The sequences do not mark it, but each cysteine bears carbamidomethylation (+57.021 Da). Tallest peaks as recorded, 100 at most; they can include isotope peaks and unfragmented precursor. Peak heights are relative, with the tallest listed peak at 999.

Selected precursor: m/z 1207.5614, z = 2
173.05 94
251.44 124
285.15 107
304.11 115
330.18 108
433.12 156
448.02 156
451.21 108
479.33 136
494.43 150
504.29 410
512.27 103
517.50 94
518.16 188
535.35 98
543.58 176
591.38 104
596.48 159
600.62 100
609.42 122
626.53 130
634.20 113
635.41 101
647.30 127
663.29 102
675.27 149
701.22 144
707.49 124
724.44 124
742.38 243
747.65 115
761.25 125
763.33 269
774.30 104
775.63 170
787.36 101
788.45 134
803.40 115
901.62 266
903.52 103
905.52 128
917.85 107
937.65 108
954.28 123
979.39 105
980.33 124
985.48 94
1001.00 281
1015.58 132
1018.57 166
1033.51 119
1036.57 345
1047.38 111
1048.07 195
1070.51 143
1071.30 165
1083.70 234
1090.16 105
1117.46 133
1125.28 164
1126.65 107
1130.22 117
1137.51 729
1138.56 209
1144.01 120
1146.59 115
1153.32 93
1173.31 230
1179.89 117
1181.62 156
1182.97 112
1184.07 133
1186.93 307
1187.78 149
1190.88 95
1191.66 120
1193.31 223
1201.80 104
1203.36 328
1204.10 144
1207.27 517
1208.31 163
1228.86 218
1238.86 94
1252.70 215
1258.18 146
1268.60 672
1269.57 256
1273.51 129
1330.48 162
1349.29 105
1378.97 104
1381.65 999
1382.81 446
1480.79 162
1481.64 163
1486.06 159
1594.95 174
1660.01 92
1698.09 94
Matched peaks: 304.11 (y2 +ER) | 433.12 (y3 +E) | 504.29 (y4 +A) | 763.33 (y7 +GAM) | 979.39 (y9 +SE) | 1036.57 (y10 +G) | 1137.51 (y11 +T) | 1268.60 (y12 +M) | 1381.65 (y13 +L) | 1480.79 (y14 +V) | 1033.51 (b9) | 1146.59 (b10 +L) | 803.40 (b7-H2O) | 1015.58 (b9-H2O) | 1138.56 (y11+i) | 1269.57 (y12+i) | 1382.81 (y13+i) | 1481.64 (y14+i)
Top candidate: LQGTNCFLVLMTGSEGAMAEER, secure
Molecular formula: C100H164N28O35S3 | Precursor mass error: +0.3 ppm | Explained intensity: 31% | Observed mass: 2413.108 Da | Residues whose order the peaks leave open: L1-L8, S14-E15, G16-M18, E21-R22

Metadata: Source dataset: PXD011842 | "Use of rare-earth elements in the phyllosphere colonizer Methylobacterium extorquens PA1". Origin (species): Methylorubrum extorquens PA1. Sample details: strain: PA1; material: bacterial cells; setting: in planta (Arabidopsis thaliana phyllosphere). Cleavage enzyme: trypsin. How were the spectra acquired? On Orbitrap Fusion, using HCD. Low-resolution MS/MS; allow 0.5 m/z on fragment masses.